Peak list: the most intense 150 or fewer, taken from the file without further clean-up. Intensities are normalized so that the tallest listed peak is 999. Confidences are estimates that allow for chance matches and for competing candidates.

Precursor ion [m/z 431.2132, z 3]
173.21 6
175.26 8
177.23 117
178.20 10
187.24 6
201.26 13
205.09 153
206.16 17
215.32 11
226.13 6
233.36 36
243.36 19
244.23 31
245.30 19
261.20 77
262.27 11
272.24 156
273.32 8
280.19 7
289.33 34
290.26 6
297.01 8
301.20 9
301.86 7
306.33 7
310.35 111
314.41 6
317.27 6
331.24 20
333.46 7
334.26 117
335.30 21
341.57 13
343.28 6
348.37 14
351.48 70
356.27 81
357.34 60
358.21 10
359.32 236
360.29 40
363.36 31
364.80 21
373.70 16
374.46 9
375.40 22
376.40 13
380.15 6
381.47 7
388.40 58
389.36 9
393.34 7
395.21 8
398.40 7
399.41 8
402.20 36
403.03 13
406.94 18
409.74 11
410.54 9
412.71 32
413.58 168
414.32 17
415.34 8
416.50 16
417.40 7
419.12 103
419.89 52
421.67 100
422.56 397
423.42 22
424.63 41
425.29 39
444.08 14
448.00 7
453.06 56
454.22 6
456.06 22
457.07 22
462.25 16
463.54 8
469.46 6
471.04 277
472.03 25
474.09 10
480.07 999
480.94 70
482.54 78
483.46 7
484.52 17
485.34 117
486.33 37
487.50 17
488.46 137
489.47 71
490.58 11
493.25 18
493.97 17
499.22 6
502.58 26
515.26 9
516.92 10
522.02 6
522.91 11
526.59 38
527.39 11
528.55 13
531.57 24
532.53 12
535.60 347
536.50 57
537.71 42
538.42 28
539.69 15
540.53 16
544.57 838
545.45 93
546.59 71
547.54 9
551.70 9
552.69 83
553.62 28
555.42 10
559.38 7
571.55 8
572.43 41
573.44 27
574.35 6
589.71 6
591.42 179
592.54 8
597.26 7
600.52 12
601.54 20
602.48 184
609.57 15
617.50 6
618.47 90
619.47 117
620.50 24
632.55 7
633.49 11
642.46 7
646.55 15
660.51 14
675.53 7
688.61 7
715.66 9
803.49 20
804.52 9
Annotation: 289.33 y_2 | 388.40 y_3 | 618.47 y_5 | 480.07 y_8^2 | 544.57 y_9^2 | 205.09 b_2 | 334.26 b_3 | 272.24 y_2-17 | 422.56 y_7-18^2 | 471.04 y_8-18^2 | 535.60 y_9-18^2 | 177.23 a_2 | 389.36 y_3 iso1
Peptide candidates:
1) GFEPDKETVNR, 98%
Formula: C55H86N16O20
Calculated monoisotopic mass: 1290.6204 Da
Share of listed intensity explained: 47%
Bond coverage: 5 of 10
Order not fixed by the main ion series: G1-F2, P4-K6, E7-T8, N10-R11

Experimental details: The origin of the sample is Selaginella moellendorffii. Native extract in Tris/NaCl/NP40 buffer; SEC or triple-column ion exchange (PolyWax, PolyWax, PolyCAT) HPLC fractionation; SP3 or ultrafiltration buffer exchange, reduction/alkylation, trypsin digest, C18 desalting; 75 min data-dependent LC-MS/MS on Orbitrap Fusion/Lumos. Conditions of this sample: run type: fraction series; material: green tissue; extract: native protein extract, size exclusion chromatography; fraction: SEC fraction 23. Digestion: trypsin. The measurements were made on Orbitrap Fusion Lumos. Fragment masses are of low resolution, good to about 0.5 m/z.